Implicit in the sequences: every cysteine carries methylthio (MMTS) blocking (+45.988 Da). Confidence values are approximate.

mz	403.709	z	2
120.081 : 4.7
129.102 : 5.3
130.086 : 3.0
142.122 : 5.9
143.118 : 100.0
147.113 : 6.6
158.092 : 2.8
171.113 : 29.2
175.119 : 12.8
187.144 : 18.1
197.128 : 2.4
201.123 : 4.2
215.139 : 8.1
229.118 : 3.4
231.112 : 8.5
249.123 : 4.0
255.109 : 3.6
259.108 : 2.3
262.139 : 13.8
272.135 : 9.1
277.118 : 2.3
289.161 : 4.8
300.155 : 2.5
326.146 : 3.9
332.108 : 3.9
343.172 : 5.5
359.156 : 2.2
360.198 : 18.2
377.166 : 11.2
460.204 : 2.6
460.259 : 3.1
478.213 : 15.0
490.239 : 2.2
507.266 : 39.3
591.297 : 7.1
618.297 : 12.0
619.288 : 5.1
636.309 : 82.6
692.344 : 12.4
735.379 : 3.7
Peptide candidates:
1. AVEFANR: confident, 99%
Elemental formula: C35H55N11O11 | Share of listed intensity explained: 72% | Backbone bonds with an ion: 6 of 6 | Species: Marchantia polymorpha | Stretches of unproven order: none
Peak identities: 143.118 (a2) | 636.309 (y5) | 507.266 (y4) | 171.113 (b2) | 360.198 (y3) | 175.119 (y1) | 618.297 (y5-H2O) | 272.135 (y2-NH3) | 343.172 (y3-NH3) | 619.288 (y5-NH3) | 289.161 (y2) | 120.081 (Imm-F) | 201.123 (internal VE-CO) | 249.123 (internal EF-CO) | 735.379 (y6) | 229.118 (internal VE) | 158.092 (y1-NH3) | 300.155 (b3) | 277.118 (internal EF) | 259.108 (internal EF-H2O) | 490.239 (y4-NH3)

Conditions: Source organism: Marchantia polymorpha. For digestion, trypsin was used. For these measurements the instrument was Orbitrap Exploris 480 and fragmentation was done by HCD.